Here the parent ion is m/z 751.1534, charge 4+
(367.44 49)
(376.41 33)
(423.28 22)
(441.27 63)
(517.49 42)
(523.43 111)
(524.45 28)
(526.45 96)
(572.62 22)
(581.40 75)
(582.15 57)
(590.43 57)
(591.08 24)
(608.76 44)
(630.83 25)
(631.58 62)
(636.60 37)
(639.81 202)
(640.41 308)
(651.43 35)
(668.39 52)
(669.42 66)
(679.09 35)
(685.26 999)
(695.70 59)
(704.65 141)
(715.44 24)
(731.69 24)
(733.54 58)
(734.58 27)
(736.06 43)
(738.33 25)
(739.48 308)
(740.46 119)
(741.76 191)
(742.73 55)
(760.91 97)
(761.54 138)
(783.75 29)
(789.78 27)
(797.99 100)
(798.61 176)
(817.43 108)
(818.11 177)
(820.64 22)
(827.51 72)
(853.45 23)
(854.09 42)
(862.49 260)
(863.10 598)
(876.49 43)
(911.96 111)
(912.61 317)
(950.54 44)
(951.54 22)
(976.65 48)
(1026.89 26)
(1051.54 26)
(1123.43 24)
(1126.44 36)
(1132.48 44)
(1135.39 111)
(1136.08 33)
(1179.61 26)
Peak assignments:
* 376.41 = y(1)
* 523.43 = y(2)
* 524.45 = y(2) M+1
* 526.45 = b(7)^2+ or y(12)-H2O^3+
* 639.81 = b(9)^2+
* 640.41 = a(3)
* 668.39 = b(3)
* 704.65 = b(10)^2+
* 715.44 = y(4)-H2O
* 733.54 = y(4)
* 734.58 = y(4) M+1
* 739.48 = b(4)
* 740.46 = b(4) M+1
* 741.76 = y(11)^2+
* 760.91 = b(11)^2+
* 797.99 = y(12)^2+
* 817.43 = b(12)^2+
* 820.64 = y(5)
* 862.49 = y(13)^2+
* 911.96 = y(14)^2+
* 950.54 = b(6)
* 951.54 = b(6) M+1
* 1051.54 = b(7)
* 1135.39 = b(18)^2+
* 1179.61 = b(8)
Assignment: (tmt)-M(ox)QYAPNTQVEILPQGHESPIFK(tmt) 0.99
Mods: a TMT 6/10/11-plex tag on the N-terminus, oxidation on M1 and a TMT 6/10/11-plex tag on K22 | Monoisotopic mass: 3000.5785 Da | Matched intensity: 41% | Bond coverage: 13 of 21 | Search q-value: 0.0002 | From protein: Macrophage-capping protein (CAPG, P40121) | Residues: 320-341 | Precursor neutral mass: 3000.584 Da

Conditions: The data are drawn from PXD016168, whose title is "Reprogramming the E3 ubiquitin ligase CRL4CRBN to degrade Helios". The sample is from Homo sapiens. Sample conditions: run type: fraction series; strain: Jurkat; material: cells; health: T-cell acute lymphoblastic leukemia cell line; time: 4 hours; tmt channels: vehicle (DMSO) x3, ALV1 1 µM, ALV2 1 µM; fraction: 7. The peptides come from proteins digested with trypsin. Mass spectrometer: Orbitrap Fusion Lumos. Fragmentation method: CID. Fragment masses are of low resolution, good to about 0.5 m/z.